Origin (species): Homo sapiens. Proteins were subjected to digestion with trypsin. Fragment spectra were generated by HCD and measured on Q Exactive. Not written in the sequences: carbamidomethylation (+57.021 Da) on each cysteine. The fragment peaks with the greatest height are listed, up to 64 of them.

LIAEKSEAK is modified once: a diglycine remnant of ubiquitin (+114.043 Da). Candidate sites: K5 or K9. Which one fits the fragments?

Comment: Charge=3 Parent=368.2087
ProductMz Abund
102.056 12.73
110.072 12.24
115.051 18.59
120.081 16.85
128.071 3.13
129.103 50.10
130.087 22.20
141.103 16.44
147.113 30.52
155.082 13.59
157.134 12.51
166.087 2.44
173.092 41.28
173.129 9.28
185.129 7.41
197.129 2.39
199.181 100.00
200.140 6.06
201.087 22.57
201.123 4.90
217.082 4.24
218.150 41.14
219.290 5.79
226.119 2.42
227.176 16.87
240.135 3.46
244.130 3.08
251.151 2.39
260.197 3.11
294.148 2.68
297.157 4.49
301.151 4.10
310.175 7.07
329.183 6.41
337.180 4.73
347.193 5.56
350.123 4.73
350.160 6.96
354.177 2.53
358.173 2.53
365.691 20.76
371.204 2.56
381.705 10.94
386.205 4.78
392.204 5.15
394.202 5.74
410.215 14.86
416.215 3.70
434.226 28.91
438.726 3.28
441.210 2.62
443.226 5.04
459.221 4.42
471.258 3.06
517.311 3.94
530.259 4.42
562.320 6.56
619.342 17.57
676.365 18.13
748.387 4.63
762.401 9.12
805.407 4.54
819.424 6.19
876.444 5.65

K5 accounts for y1 at 147.113, y2 at 218.150 and y4 at 434.226, which K9 cannot do. Modification site K5, peptide LIAEK(+114.04)SEAK.

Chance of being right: 0.99
Annotated peaks: {"Imm-E": 102.06, "y1-H2O": 129.10, "y1-NH3": 130.09, "y1": 147.11, "int(IA-CO)": 157.13, "int(AE-CO)": 173.09, "int(IA)": 185.13, "a2": 199.18, "y2-H2O": 200.14, "int(AE)": 201.09, "y2-NH3": 201.12, "int(SE)": 217.08, "y2": 218.15, "b2": 227.18, "y3-H2O": 329.18, "y3": 347.19, "y6-H2O 2+": 394.20, "y4-H2O": 416.22, "y4": 434.23, "y7 2+": 438.73, "int(EK(+114.04)S-H2O)": 441.21, "int(AEK(+114.04))": 443.23, "int(EK(+114.04)S)": 459.22, "int(AEK(+114.04)S)": 530.26, "y5": 676.37, "y6": 805.41, "y7": 876.44}